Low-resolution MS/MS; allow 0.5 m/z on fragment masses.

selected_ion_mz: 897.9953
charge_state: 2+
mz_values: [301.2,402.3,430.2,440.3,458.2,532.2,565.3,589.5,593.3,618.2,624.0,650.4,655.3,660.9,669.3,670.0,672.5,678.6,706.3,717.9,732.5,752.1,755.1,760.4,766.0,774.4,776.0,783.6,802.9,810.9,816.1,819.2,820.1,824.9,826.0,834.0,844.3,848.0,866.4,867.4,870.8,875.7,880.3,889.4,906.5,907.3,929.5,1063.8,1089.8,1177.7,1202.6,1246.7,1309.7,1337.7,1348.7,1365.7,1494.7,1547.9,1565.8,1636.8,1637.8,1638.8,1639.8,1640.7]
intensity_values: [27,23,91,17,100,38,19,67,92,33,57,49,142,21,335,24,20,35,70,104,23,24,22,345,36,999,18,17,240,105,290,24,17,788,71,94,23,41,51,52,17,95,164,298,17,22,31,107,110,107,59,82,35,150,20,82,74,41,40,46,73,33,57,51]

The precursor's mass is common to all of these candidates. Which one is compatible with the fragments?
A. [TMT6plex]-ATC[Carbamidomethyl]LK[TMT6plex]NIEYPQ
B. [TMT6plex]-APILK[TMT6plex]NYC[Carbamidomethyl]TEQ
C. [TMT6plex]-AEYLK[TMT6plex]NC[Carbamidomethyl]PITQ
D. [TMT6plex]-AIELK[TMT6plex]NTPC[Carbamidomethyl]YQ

(C)

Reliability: confident
Peak labels: 301.2 b1; 402.3 a2; 430.2 b2; 440.3 y4-H2O; 458.2 y4; 565.3 a3; 593.3 b3; 618.2 y5; 669.3 b7++; 706.3 b4; 717.9 b8++; 774.4 b9++; 816.1 b10-H2O++; 824.9 b10++; 1063.8 b5; 1177.7 b6; 1202.6 y8; 1309.7 a7; 1337.7 b7; 1348.7 y9-NH3; 1365.7 y9; 1494.7 y10; 1547.9 b9